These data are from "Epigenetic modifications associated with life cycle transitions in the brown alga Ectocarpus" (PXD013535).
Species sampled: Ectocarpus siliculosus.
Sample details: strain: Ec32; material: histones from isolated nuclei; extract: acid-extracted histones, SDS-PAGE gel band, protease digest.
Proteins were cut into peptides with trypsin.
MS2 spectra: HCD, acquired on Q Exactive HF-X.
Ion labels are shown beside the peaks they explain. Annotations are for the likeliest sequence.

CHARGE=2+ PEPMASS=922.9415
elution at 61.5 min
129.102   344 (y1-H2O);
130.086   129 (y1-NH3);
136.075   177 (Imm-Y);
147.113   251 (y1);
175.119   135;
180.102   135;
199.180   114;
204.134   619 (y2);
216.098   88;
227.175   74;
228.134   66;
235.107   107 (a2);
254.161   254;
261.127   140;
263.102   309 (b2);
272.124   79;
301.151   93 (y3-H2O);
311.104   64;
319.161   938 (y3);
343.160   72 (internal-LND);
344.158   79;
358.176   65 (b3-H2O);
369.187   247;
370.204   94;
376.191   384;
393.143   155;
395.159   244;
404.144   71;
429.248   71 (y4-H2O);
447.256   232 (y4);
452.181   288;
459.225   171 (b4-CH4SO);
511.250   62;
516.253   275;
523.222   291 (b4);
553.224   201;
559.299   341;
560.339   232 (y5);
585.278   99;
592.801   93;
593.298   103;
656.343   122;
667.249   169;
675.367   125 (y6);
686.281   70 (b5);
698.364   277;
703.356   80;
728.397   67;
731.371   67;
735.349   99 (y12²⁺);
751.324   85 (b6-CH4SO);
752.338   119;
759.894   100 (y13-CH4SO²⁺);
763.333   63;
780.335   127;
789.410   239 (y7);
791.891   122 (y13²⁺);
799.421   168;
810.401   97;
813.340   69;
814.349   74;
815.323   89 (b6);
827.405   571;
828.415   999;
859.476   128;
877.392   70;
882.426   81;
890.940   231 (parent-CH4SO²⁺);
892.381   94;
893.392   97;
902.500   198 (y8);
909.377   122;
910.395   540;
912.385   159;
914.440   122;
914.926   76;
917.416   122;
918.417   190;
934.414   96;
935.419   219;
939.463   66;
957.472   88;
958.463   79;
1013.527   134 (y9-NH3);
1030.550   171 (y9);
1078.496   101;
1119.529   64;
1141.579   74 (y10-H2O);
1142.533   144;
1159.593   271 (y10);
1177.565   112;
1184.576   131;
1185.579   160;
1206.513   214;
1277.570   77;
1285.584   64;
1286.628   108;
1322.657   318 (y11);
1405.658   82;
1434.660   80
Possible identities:
* FDLM[Oxidation]YEQLNDLKN[Deamidated]GK - confident
Mods: oxidation on M4 and deamidation on N13
Theoretical neutral mass: 1843.8662 Da
Explained intensity: 38%
Bonds covered: 13 of 14
Protein: Phosphoribulokinase (PRK, D8LBI0)
Protein's organism: Ectocarpus siliculosus
Order taken from the database: F1-D2